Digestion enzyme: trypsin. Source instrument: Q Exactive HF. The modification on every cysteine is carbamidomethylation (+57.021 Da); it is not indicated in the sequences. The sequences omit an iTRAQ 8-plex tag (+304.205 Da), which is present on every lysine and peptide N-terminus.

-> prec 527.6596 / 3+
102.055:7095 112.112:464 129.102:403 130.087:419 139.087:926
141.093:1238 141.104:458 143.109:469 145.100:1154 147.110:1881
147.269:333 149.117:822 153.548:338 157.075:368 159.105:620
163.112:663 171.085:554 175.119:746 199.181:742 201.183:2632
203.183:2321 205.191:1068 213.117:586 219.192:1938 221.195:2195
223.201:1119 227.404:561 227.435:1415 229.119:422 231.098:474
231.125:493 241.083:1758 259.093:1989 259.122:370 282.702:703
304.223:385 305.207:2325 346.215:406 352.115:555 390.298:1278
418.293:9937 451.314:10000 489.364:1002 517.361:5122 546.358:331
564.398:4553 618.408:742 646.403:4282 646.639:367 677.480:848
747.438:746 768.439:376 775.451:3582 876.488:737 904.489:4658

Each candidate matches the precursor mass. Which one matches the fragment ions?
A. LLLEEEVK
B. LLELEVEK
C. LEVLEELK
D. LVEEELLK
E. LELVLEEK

D: LVEEELLK. Matched ions (b and y): 2 for A, 2 for B, 5 for C, 9 for D and 2 for E.

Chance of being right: 0.99
Peak identities: y1 = 451.31, y2 = 564.40, y2 2+ = 282.70, y3 = 677.48, b1 = 418.29, b2 = 517.36, b3 = 646.40, b4 = 775.45, b5 = 904.49, a1 = 390.30, a2 = 489.36, a3 = 618.41, a5 = 876.49, imm. E = 102.06